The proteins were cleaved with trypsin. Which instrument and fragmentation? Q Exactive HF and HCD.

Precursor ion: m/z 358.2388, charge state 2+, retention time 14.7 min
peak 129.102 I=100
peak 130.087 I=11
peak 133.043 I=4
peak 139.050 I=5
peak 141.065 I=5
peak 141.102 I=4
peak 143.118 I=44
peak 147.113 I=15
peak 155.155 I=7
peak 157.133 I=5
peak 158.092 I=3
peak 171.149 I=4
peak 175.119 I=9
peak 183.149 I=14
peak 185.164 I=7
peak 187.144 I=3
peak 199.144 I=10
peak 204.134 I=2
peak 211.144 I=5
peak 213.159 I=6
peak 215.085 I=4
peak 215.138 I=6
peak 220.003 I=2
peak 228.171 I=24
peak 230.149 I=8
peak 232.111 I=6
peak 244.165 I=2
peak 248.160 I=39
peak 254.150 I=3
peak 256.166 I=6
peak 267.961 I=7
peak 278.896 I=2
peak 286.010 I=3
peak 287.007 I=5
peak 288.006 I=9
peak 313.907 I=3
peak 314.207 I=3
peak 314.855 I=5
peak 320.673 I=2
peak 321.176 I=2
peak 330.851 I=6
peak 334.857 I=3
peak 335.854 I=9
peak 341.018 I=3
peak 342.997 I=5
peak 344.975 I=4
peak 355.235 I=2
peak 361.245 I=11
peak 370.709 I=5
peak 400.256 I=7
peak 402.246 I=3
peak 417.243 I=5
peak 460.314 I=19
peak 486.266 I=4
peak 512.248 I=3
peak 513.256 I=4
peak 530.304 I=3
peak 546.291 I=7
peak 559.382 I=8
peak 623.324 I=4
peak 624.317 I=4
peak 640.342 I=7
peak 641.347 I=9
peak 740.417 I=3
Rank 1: GVVVLTK [0.95]
Chemical formula: C33H62N8O9 | Theoretical neutral mass: 714.4640 Da | Mass error: -1.3 ppm | Matched intensity: 52%
Annotation:
peak 129.102 I=100 a2
peak 130.087 I=11 y1-NH3
peak 133.043 I=4 ?
peak 139.050 I=5 ?
peak 141.065 I=5 ?
peak 141.102 I=4 ?
peak 143.118 I=44 ?
peak 147.113 I=15 y1
peak 155.155 I=7 ?
peak 157.133 I=5 ?
peak 158.092 I=3 ?
peak 171.149 I=4 internal VV-CO
peak 175.119 I=9 ?
peak 183.149 I=14 ?
peak 185.164 I=7 internal VL-CO
peak 187.144 I=3 internal LT-CO
peak 199.144 I=10 internal VV
peak 204.134 I=2 ?
peak 211.144 I=5 ?
peak 213.159 I=6 internal VL
peak 215.085 I=4 ?
peak 215.138 I=6 internal LT
peak 220.003 I=2 ?
peak 228.171 I=24 a3
peak 230.149 I=8 y2-H2O
peak 232.111 I=6 ?
peak 244.165 I=2 ?
peak 248.160 I=39 y2
peak 254.150 I=3 ?
peak 256.166 I=6 b3
peak 267.961 I=7 ?
peak 278.896 I=2 ?
peak 286.010 I=3 ?
peak 287.007 I=5 ?
peak 288.006 I=9 ?
peak 313.907 I=3 ?
peak 314.207 I=3 internal VLT
peak 314.855 I=5 ?
peak 320.673 I=2 ?
peak 321.176 I=2 ?
peak 330.851 I=6 ?
peak 334.857 I=3 ?
peak 335.854 I=9 ?
peak 341.018 I=3 ?
peak 342.997 I=5 ?
peak 344.975 I=4 ?
peak 355.235 I=2 b4
peak 361.245 I=11 y3
peak 370.709 I=5 ?
peak 400.256 I=7 ?
peak 402.246 I=3 ?
peak 417.243 I=5 ?
peak 460.314 I=19 y4
peak 486.266 I=4 ?
peak 512.248 I=3 ?
peak 513.256 I=4 ?
peak 530.304 I=3 ?
peak 546.291 I=7 ?
peak 559.382 I=8 y5
peak 623.324 I=4 ?
peak 624.317 I=4 ?
peak 640.342 I=7 ?
peak 641.347 I=9 ?
peak 740.417 I=3 ?